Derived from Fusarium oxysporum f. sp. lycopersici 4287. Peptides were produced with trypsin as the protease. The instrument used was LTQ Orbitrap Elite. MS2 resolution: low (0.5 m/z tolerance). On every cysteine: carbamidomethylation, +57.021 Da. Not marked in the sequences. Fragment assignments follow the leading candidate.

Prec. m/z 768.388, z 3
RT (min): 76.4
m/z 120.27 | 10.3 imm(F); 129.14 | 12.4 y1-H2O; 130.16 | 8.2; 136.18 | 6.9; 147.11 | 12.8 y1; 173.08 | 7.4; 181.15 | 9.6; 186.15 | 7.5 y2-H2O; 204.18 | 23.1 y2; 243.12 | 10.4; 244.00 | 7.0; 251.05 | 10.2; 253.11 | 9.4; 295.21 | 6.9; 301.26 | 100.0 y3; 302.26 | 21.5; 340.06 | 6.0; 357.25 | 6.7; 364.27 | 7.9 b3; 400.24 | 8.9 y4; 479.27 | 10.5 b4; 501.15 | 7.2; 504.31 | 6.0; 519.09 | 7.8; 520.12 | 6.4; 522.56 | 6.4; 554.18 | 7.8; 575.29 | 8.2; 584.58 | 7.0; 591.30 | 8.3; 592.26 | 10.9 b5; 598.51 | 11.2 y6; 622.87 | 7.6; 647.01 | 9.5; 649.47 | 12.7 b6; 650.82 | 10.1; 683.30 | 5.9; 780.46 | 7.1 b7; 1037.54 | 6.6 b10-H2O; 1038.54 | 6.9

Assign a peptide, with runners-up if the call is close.
ILHDIGMSSTFFNQNPTVPGK
Match probability: 0.99

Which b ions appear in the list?
b3, b4, b5, b6 and b7.